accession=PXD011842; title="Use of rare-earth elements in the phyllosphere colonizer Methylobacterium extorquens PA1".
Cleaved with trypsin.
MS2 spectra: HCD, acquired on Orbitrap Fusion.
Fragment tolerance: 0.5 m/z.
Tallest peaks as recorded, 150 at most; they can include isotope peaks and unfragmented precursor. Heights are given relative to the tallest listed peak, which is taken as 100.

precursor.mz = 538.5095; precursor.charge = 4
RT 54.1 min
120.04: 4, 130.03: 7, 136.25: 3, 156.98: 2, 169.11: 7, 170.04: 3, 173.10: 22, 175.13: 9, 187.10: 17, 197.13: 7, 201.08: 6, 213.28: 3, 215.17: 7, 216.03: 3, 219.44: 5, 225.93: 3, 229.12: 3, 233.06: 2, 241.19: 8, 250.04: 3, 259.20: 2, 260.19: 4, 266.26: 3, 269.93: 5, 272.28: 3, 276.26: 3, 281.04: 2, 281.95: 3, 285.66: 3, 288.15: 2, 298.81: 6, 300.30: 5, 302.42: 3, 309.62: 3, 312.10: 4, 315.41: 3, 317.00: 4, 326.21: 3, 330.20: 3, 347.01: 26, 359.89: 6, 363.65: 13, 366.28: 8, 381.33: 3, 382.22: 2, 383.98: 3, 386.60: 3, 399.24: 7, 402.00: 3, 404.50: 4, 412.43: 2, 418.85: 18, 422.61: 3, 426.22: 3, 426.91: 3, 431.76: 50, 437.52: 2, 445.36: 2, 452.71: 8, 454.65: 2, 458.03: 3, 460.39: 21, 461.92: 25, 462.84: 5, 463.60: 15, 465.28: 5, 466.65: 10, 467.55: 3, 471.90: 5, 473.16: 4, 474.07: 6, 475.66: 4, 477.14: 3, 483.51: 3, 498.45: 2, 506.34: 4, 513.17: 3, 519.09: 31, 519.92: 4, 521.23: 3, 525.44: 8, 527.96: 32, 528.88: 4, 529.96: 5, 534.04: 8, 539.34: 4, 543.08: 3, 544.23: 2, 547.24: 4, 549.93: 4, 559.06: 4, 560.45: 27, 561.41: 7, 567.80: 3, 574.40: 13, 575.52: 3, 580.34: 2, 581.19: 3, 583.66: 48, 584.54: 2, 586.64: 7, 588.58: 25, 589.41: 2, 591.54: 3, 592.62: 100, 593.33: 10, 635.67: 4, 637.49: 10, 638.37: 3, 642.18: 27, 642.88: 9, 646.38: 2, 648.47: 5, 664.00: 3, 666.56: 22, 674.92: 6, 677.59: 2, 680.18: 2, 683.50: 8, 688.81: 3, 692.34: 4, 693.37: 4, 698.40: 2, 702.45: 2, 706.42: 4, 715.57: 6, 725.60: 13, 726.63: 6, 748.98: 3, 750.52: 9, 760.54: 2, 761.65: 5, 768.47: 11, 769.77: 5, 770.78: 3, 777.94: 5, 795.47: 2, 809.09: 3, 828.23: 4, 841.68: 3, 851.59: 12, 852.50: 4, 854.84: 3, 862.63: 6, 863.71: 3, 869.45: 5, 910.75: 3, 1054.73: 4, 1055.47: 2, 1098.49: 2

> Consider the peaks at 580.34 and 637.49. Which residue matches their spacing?
The spacing comes out at 57.15. That corresponds to glycine (G), residue mass 57.02.

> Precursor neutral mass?
A neutral mass of 2150.009 Da follows from (m/z − 1.00728) × 4.

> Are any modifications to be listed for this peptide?
Modifications to report: none.

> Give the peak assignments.
592.62 y10^2
583.66 y10-H2O^2
527.96 y9^2
642.18 y11^2
588.58 y5
460.39 y4
463.60 y8^2
725.60 y6
363.65 y6^2
851.59 b8-H2O
768.47 b7
637.49 b6
750.52 b7-H2O
175.13 y1
366.28 b3
726.63 y6 isotope
869.45 b8
852.50 b8-H2O isotope
1054.73 y9
276.26 y2
638.37 b6 isotope
580.34 b5
589.41 y5 isotope

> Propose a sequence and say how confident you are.
IDHVDGMTVEEAEHQIATR
Posterior probability: 0.99

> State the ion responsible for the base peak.
m/z 592.62 is assigned as y10^2, that is, the last 10 residues (EEAEHQIATR), charge 2+.

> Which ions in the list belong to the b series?
b3, b5, b6, b7 and b8.

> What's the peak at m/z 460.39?
m/z 460.39, ion y4, the last 4 residues (IATR), charge 1+.

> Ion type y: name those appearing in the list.
y1, y2, y4, y5, y6, y8, y9, y10 and y11.